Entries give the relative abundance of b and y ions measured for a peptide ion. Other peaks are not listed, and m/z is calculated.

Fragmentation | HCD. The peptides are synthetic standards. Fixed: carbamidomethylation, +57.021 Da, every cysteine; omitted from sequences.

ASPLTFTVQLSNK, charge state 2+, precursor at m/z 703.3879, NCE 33
147.113 14 y1
159.076 7 b2
256.129 9 b3
261.156 13 y2
348.188 27 y3
369.213 6 b4
461.272 23 y4
470.261 4 b5
589.330 26 y5
624.353 12 y11++
688.399 22 y6
789.446 43 y7
936.515 50 y8
1037.563 100 y9
1150.647 24 y10
1247.699 7 y11

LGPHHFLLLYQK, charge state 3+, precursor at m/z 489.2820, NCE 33
147.113 76 y1
171.113 32 b2
275.171 48 y2
345.180 38 b6++
401.722 61 b7++
438.235 100 y3
458.264 54 b8++
514.806 10 b9++
531.311 13 y8++
542.283 38 b5
551.319 79 y4
599.840 25 y9++
648.367 19 y10++
664.403 65 y5
676.877 39 y11++
689.352 70 b6
777.487 31 y6
802.436 79 b7
915.520 82 b8
924.555 33 y7
1028.604 13 b9
1061.614 38 y8
1191.667 6 b10

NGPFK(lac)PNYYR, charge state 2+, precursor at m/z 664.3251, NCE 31
172.072 7 b2
175.119 12 y1
269.124 7 b3
338.182 3 y2
356.674 1 y5++
416.193 3 b4
456.732 4 y6++
501.246 3 y3
530.267 1 y7++
578.793 16 y8++
607.304 4 y9++
615.289 3 y4
616.309 2 b5
712.341 100 y5
912.457 17 y6
1059.526 11 y7
1156.579 3 y8
1213.600 1 y9

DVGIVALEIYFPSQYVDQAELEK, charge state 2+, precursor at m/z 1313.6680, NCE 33
147.113 9 y1
215.103 18 b2
272.124 60 b3
276.155 6 y2
385.208 53 b4
389.239 14 y3
484.277 25 b5
518.282 11 y4
555.314 41 b6
589.319 13 y5
668.398 21 b7
717.378 32 y6
797.440 33 b8
832.405 35 y7
910.524 14 b9
931.473 21 y8
1094.536 23 y9
1222.595 6 y10
1309.627 9 y11
1406.680 100 y12
1553.748 36 y13
1716.812 20 y14
1829.896 9 y15
1958.938 3 y16

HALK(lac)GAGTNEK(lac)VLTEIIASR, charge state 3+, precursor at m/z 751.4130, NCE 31
175.119 21 y1
209.103 13 b2
261.655 1 b4++
262.151 22 y2
290.166 1 b5++
322.187 8 b3
325.685 1 b6++
333.188 36 y3
354.195 1 b7++
395.227 2 y7++
404.719 1 b8++
446.272 33 y4
451.769 1 y8++
461.741 2 b9++
522.303 22 b4
526.262 11 b10++
559.356 40 y5
579.325 6 b5
601.361 1 y10++
626.320 14 b11++
650.362 16 b6
675.854 8 b12++
688.399 42 y6
707.383 7 b7
722.904 1 y12++
732.396 5 b13++
773.428 1 y13++
782.920 2 b14++
789.446 79 y7
808.431 12 b8
847.441 1 b15++
902.531 100 y8
903.983 1 b16++
922.474 11 b9
960.525 1 b17++
996.044 1 b18++
1001.599 48 y9
1051.517 31 b10
1201.715 10 y10
1251.633 23 b11
1330.758 2 y11
1350.701 16 b12
1444.801 1 y12
1463.785 2 b13
1602.870 1 y14
1693.875 1 b15

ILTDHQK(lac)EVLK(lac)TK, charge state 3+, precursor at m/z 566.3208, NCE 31
147.113 40 y1
227.175 32 b2
248.160 36 y2
281.184 2 y4++
328.223 1 b3
448.277 22 y3
454.745 1 b7++
495.298 1 y7++
519.267 2 b8++
559.327 4 y8++
561.361 20 y4
568.801 1 b9++
580.309 1 b5
627.856 49 y9++
660.429 15 y5
685.370 11 y10++
708.367 2 b6
725.401 6 b11++
735.894 100 y11++
775.925 1 b12++
789.472 10 y6
792.436 42 y12++
989.588 11 y7
1037.526 1 b8
1117.646 10 y8
1136.595 2 b9

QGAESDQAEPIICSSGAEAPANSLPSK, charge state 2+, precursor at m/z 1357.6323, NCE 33
147.113 11 y1
186.087 7 b2
234.145 24 y2
257.124 10 b3
331.198 100 y3
386.167 18 b4
444.282 17 y4
531.314 13 y5
588.226 19 b6
645.357 16 y6
813.446 69 y8
884.484 30 y9
916.364 17 b9
1013.526 9 y10
1141.585 10 y12
1293.603 10 y26++
1315.649 19 y14
1475.679 14 y15
1588.764 10 y16
1798.900 20 y18

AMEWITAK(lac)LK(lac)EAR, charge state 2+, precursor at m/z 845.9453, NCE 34
175.119 10 y1
203.085 25 b2
246.156 11 y2
332.127 28 b3
375.199 8 y3
518.207 12 b4
575.315 13 y4
631.291 3 b5
688.399 19 y5
732.339 1 b6
888.515 23 y6
959.552 30 y7
1003.492 1 b8
1060.600 100 y8
1173.684 41 y9
1359.763 16 y10
1488.806 5 y11

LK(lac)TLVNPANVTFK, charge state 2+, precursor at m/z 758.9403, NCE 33
147.113 11 y1
294.181 10 y2
314.207 100 b2
371.229 12 b6++
395.229 27 y3
415.255 72 b3
445.740 2 y8++
494.297 12 y4
528.339 8 b4
608.340 15 y5
627.408 3 b5
679.377 6 y6
741.451 3 b6
776.430 89 y7
890.473 71 y8
989.541 49 y9
1102.625 33 y10
1203.673 83 y11

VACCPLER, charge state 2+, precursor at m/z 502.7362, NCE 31
171.113 42 b2
175.119 32 y1
257.653 6 y4++
304.162 7 y2
331.143 16 b3
337.668 8 y5++
417.246 5 y3
417.683 30 y6++
453.202 2 y7++
491.174 1 b4
514.298 100 y4
588.227 1 b5
674.329 66 y5
830.354 1 b7
834.360 83 y6
905.397 41 y7